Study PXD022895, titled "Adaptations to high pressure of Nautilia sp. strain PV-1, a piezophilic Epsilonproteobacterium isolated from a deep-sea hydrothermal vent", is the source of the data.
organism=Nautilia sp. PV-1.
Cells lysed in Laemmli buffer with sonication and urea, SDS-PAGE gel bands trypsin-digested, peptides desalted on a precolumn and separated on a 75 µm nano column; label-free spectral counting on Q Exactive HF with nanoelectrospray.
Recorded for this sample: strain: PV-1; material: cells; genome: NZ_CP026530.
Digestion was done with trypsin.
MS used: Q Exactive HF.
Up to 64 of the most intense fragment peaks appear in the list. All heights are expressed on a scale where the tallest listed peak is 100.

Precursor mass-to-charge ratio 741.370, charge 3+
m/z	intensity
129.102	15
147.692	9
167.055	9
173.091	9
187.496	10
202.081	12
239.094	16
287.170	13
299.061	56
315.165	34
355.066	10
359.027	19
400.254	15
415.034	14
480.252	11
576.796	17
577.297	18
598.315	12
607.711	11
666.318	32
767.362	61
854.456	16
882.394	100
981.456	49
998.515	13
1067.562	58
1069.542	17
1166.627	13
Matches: no peptide assigned